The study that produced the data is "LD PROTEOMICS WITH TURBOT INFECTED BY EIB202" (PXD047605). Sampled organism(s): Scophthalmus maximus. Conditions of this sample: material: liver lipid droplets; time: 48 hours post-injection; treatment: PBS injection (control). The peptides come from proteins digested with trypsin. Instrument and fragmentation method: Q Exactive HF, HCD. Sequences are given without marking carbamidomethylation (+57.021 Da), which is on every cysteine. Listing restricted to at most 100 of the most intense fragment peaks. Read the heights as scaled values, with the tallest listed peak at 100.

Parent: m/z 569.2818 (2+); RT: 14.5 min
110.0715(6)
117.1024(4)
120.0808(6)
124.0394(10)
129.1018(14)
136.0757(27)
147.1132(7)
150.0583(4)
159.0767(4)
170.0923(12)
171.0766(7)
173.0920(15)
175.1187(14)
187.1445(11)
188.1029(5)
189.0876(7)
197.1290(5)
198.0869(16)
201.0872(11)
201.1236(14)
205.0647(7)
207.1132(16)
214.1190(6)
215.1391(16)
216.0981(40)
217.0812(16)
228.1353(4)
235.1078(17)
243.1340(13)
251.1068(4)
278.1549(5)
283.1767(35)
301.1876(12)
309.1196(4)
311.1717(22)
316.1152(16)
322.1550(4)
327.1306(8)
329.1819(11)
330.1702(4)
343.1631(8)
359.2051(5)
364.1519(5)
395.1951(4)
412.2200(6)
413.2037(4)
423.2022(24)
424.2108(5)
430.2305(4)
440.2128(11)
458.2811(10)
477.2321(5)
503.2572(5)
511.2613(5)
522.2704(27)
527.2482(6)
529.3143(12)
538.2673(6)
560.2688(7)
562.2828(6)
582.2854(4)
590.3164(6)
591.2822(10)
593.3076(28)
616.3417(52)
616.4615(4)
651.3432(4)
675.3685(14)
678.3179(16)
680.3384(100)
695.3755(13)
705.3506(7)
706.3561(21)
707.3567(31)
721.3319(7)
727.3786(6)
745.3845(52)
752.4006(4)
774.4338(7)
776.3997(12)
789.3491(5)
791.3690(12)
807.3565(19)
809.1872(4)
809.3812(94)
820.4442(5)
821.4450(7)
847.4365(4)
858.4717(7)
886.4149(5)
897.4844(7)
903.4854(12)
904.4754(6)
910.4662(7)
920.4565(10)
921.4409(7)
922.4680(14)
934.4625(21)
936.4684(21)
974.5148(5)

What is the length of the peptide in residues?
Length: 11 residues.

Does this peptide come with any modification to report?
Yes. To report: oxidation on M10.

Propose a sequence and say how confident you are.
GGTLESAVTM[Oxidation]R, probability 0.99

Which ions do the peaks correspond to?
  175.1187 y1
  188.1029 a3
  198.0869 b3-H2O
  216.0981 b3
  301.1876 a4
  311.1717 b4-H2O
  322.1550 y2
  329.1819 b4
  359.2051 y3-CH4SO
  423.2022 y3
  440.2128 b5-H2O
  503.2572 y9-H2O^2
  522.2704 y4
  527.2482 b6-H2O
  593.3076 y5
  616.3417 y6-CH4SO
  680.3384 y6
  745.3845 y7-CH4SO
  791.3690 y7-H2O
  809.3812 y7
  858.4717 y8-CH4SO
  922.4680 y8
Another precursor seems to contribute: GM[Oxidation]SAWLNSEK, 2+, precursor 569.76. Ions: y1 147.1132, b2 205.0647, y4 477.2321, y5 590.3164, y7 847.4365, y8 934.4625